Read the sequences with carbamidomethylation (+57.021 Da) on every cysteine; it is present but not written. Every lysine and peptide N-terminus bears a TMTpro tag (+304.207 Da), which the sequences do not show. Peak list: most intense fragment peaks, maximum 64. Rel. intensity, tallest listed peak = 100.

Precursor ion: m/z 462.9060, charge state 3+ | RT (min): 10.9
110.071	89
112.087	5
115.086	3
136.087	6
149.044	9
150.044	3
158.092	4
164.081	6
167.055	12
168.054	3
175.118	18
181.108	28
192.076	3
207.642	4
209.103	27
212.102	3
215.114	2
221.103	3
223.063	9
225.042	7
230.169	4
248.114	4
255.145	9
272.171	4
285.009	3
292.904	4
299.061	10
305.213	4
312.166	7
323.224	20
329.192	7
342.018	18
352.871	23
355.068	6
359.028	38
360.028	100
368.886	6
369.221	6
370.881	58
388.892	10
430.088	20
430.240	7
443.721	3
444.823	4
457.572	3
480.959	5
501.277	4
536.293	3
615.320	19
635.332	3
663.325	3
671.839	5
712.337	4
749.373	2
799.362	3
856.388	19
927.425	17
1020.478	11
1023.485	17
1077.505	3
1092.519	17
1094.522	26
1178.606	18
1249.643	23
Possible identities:
#1 HAGSDNATGPR, probability 99%
Chemical formula: C50[13C]7H92N18[15N]2O20
Mass error: -0.8 ppm
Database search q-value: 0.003
From protein: Vacuolar ATPase assembly protein VMA12 (Vma12, Q5SYH2)
Precursor neutral mass: 1385.696 Da
What each peak is: 175.118 = y1 +R, 272.171 = y2 +P, 329.192 = y3 +G, 430.240 = y4 +T, 501.277 = y5 +A, 615.320 = y6 +N, 443.721 = b6²⁺, 158.092 = y1-NH3, 255.145 = y2-NH3, 312.166 = y3-NH3, 712.337 = y7-H2O, 799.362 = y8-H2O, 856.388 = y9-H2O, 927.425 = y10-H2O, 110.071 = immonium H, 112.087 = immonium R-NH3, 305.213 = tag ion

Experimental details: The sample analysed here came from Mus musculus. The sample: material: chondrocytes; extract: total protein (unenriched); fraction: 03. Digestion enzyme: trypsin. Source instrument: Orbitrap Fusion Lumos.